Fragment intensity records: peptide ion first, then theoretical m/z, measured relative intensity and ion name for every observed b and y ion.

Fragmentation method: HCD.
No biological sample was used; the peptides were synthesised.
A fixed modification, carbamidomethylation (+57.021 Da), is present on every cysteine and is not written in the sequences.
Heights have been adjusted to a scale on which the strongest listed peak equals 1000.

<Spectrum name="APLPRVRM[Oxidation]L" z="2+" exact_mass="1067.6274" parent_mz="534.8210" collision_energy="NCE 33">
<msms>
<peak productMz="132.102" y="72" ion="y1"/>
<peak productMz="169.097" y="1000" ion="b2"/>
<peak productMz="282.181" y="348" ion="b3"/>
<peak productMz="394.234" y="234" ion="y6 2+"/>
<peak productMz="395.756" y="756" ion="b7 2+"/>
<peak productMz="469.274" y="596" ion="b8 2+"/>
<peak productMz="499.302" y="124" ion="y8 2+"/>
<peak productMz="534.307" y="234" ion="y4"/>
<peak productMz="787.461" y="109" ion="y6"/>
</msms>
</Spectrum>

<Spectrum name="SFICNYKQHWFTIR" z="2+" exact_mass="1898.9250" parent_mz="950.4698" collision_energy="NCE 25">
<msms>
<peak productMz="175.119" y="462" ion="y1"/>
<peak productMz="235.108" y="425" ion="b2"/>
<peak productMz="348.192" y="188" ion="b3"/>
<peak productMz="389.251" y="342" ion="y3"/>
<peak productMz="508.222" y="162" ion="b4"/>
<peak productMz="536.319" y="461" ion="y4"/>
<peak productMz="696.862" y="269" ion="y10 2+"/>
<peak productMz="722.398" y="491" ion="y5"/>
<peak productMz="776.878" y="670" ion="y11 2+"/>
<peak productMz="785.329" y="191" ion="b6"/>
<peak productMz="833.420" y="1000" ion="y12 2+"/>
<peak productMz="859.457" y="811" ion="y6"/>
<peak productMz="906.954" y="167" ion="y13 2+"/>
<peak productMz="987.516" y="997" ion="y7"/>
<peak productMz="1041.482" y="267" ion="b8"/>
<peak productMz="1115.611" y="699" ion="y8"/>
<peak productMz="1178.541" y="385" ion="b9"/>
<peak productMz="1278.674" y="193" ion="y9"/>
<peak productMz="1364.620" y="229" ion="b10"/>
<peak productMz="1392.717" y="187" ion="y10"/>
<peak productMz="1511.689" y="223" ion="b11"/>
<peak productMz="1552.748" y="409" ion="y11"/>
</msms>
</Spectrum>

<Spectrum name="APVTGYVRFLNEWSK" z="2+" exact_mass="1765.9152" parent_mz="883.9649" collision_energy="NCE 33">
<msms>
<peak productMz="147.113" y="667" ion="y1"/>
<peak productMz="169.097" y="1000" ion="b2"/>
<peak productMz="234.145" y="858" ion="y2"/>
<peak productMz="268.166" y="322" ion="b3"/>
<peak productMz="369.213" y="131" ion="b4"/>
<peak productMz="420.224" y="495" ion="y3"/>
<peak productMz="540.285" y="161" ion="y8 2+"/>
<peak productMz="750.386" y="191" ion="y12 2+"/>
<peak productMz="848.446" y="598" ion="y14 2+"/>
<peak productMz="1347.706" y="746" ion="b12"/>
<peak productMz="1398.716" y="348" ion="y11"/>
<peak productMz="1499.764" y="437" ion="y12"/>
<peak productMz="1533.785" y="134" ion="b13"/>
<peak productMz="1598.833" y="168" ion="y13"/>
</msms>
</Spectrum>

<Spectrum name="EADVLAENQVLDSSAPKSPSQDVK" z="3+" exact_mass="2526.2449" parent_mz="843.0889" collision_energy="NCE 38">
<msms>
<peak productMz="147.113" y="228" ion="y1"/>
<peak productMz="201.087" y="315" ion="b2"/>
<peak productMz="246.181" y="336" ion="y2"/>
<peak productMz="316.114" y="1000" ion="b3"/>
<peak productMz="361.208" y="111" ion="y3"/>
<peak productMz="415.182" y="197" ion="b4"/>
<peak productMz="489.267" y="54" ion="y4"/>
<peak productMz="493.269" y="42" ion="y9 2+"/>
<peak productMz="528.266" y="96" ion="b5"/>
<peak productMz="528.788" y="8" ion="y10 2+"/>
<peak productMz="572.304" y="10" ion="y11 2+"/>
<peak productMz="576.299" y="72" ion="y5"/>
<peak productMz="599.304" y="25" ion="b6"/>
<peak productMz="615.820" y="38" ion="y12 2+"/>
<peak productMz="673.352" y="661" ion="y6"/>
<peak productMz="729.875" y="60" ion="y14 2+"/>
<peak productMz="760.384" y="391" ion="y7"/>
<peak productMz="779.410" y="25" ion="y15 2+"/>
<peak productMz="843.439" y="31" ion="y16 2+"/>
<peak productMz="888.479" y="47" ion="y8"/>
<peak productMz="900.460" y="17" ion="y17 2+"/>
<peak productMz="964.982" y="16" ion="y18 2+"/>
<peak productMz="985.531" y="564" ion="y9"/>
<peak productMz="1000.500" y="18" ion="y19 2+"/>
<peak productMz="1056.568" y="120" ion="y10"/>
<peak productMz="1143.600" y="82" ion="y11"/>
<peak productMz="1230.632" y="145" ion="y12"/>
<peak productMz="1345.659" y="137" ion="y13"/>
<peak productMz="1458.743" y="186" ion="y14"/>
<peak productMz="1557.812" y="53" ion="y15"/>
</msms>
</Spectrum>

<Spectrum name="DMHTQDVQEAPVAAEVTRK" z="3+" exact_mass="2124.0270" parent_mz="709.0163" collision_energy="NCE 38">
<msms>
<peak productMz="147.113" y="27" ion="y1"/>
<peak productMz="303.214" y="29" ion="y2"/>
<peak productMz="307.124" y="8" ion="b5 2+"/>
<peak productMz="352.208" y="16" ion="y6 2+"/>
<peak productMz="364.637" y="84" ion="b6 2+"/>
<peak productMz="384.134" y="231" ion="b3"/>
<peak productMz="387.727" y="44" ion="y7 2+"/>
<peak productMz="404.262" y="69" ion="y3"/>
<peak productMz="414.171" y="77" ion="b7 2+"/>
<peak productMz="478.201" y="60" ion="b8 2+"/>
<peak productMz="485.181" y="149" ion="b4"/>
<peak productMz="485.788" y="133" ion="y9 2+"/>
<peak productMz="503.330" y="168" ion="y4"/>
<peak productMz="542.722" y="94" ion="b9 2+"/>
<peak productMz="613.240" y="150" ion="b5"/>
<peak productMz="632.373" y="191" ion="y5"/>
<peak productMz="703.410" y="396" ion="y6"/>
<peak productMz="728.267" y="693" ion="b6"/>
<peak productMz="774.447" y="809" ion="y7"/>
<peak productMz="827.335" y="491" ion="b7"/>
<peak productMz="873.515" y="242" ion="y8"/>
<peak productMz="955.394" y="236" ion="b8"/>
<peak productMz="970.568" y="1000" ion="y9"/>
<peak productMz="1041.605" y="111" ion="y10"/>
<peak productMz="1084.436" y="169" ion="b9"/>
<peak productMz="1155.474" y="138" ion="b10"/>
<peak productMz="1170.648" y="87" ion="y11"/>
<peak productMz="1298.706" y="12" ion="y12"/>
</msms>
</Spectrum>

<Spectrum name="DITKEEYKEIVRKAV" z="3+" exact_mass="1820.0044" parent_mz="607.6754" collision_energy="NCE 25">
<msms>
<peak productMz="118.086" y="51" ion="y1"/>
<peak productMz="189.123" y="46" ion="y2"/>
<peak productMz="229.118" y="234" ion="b2"/>
<peak productMz="317.218" y="24" ion="y3"/>
<peak productMz="330.166" y="83" ion="b3"/>
<peak productMz="343.240" y="63" ion="y6 2+"/>
<peak productMz="407.761" y="114" ion="y7 2+"/>
<peak productMz="458.261" y="20" ion="b4"/>
<peak productMz="471.808" y="62" ion="y8 2+"/>
<peak productMz="473.319" y="43" ion="y4"/>
<peak productMz="504.256" y="21" ion="b8 2+"/>
<peak productMz="553.340" y="342" ion="y9 2+"/>
<peak productMz="568.777" y="143" ion="b9 2+"/>
<peak productMz="572.388" y="148" ion="y5"/>
<peak productMz="617.861" y="86" ion="y10 2+"/>
<peak productMz="625.319" y="58" ion="b10 2+"/>
<peak productMz="682.383" y="285" ion="y11 2+"/>
<peak productMz="685.472" y="158" ion="y6"/>
<peak productMz="716.346" y="150" ion="b6"/>
<peak productMz="746.430" y="238" ion="y12 2+"/>
<peak productMz="752.904" y="31" ion="b12 2+"/>
<peak productMz="796.954" y="1000" ion="y13 2+"/>
<peak productMz="814.515" y="256" ion="y7"/>
<peak productMz="816.951" y="58" ion="b13 2+"/>
<peak productMz="852.470" y="41" ion="b14 2+"/>
<peak productMz="1007.504" y="24" ion="b8"/>
</msms>
</Spectrum>

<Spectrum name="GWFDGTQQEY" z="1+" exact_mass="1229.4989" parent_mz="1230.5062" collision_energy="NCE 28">
<msms>
<peak productMz="182.081" y="274" ion="y1"/>
<peak productMz="244.108" y="840" ion="b2"/>
<peak productMz="311.124" y="226" ion="y2"/>
<peak productMz="391.176" y="268" ion="b3"/>
<peak productMz="439.182" y="584" ion="y3"/>
<peak productMz="506.203" y="328" ion="b4"/>
<peak productMz="563.225" y="293" ion="b5"/>
<peak productMz="567.241" y="675" ion="y4"/>
<peak productMz="664.273" y="821" ion="b6"/>
<peak productMz="668.289" y="200" ion="y5"/>
<peak productMz="725.310" y="246" ion="y6"/>
<peak productMz="792.331" y="909" ion="b7"/>
<peak productMz="840.337" y="409" ion="y7"/>
<peak productMz="920.390" y="878" ion="b8"/>
<peak productMz="987.405" y="620" ion="y8"/>
<peak productMz="1049.432" y="1000" ion="b9"/>
</msms>
</Spectrum>

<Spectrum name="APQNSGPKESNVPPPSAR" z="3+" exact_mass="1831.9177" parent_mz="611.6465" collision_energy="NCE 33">
<msms>
<peak productMz="169.097" y="35" ion="b2"/>
<peak productMz="175.119" y="25" ion="y1"/>
<peak productMz="215.624" y="9" ion="y4 2+"/>
<peak productMz="246.156" y="5" ion="y2"/>
<peak productMz="264.150" y="135" ion="y5 2+"/>
<peak productMz="297.156" y="12" ion="b3"/>
<peak productMz="312.677" y="372" ion="y6 2+"/>
<peak productMz="411.199" y="25" ion="b4"/>
<peak productMz="430.241" y="106" ion="y4"/>
<peak productMz="455.225" y="7" ion="b9 2+"/>
<peak productMz="498.231" y="28" ion="b5"/>
<peak productMz="498.741" y="30" ion="b10 2+"/>
<peak productMz="527.294" y="291" ion="y5"/>
<peak productMz="555.252" y="22" ion="b6"/>
<peak productMz="555.762" y="79" ion="b11 2+"/>
<peak productMz="605.297" y="32" ion="b12 2+"/>
<peak productMz="624.346" y="1000" ion="y6"/>
<peak productMz="639.844" y="18" ion="y12 2+"/>
<peak productMz="652.305" y="11" ion="b7"/>
<peak productMz="653.823" y="9" ion="b13 2+"/>
<peak productMz="668.354" y="19" ion="y13 2+"/>
<peak productMz="711.870" y="22" ion="y14 2+"/>
<peak productMz="723.415" y="40" ion="y7"/>
<peak productMz="768.892" y="66" ion="y15 2+"/>
<peak productMz="780.400" y="12" ion="b8"/>
<peak productMz="832.921" y="36" ion="y16 2+"/>
<peak productMz="837.458" y="23" ion="y8"/>
<peak productMz="881.448" y="16" ion="y17 2+"/>
<peak productMz="909.442" y="11" ion="b9"/>
<peak productMz="924.490" y="29" ion="y9"/>
<peak productMz="996.474" y="19" ion="b10"/>
<peak productMz="1053.532" y="15" ion="y10"/>
<peak productMz="1110.517" y="67" ion="b11"/>
<peak productMz="1209.586" y="63" ion="b12"/>
</msms>
</Spectrum>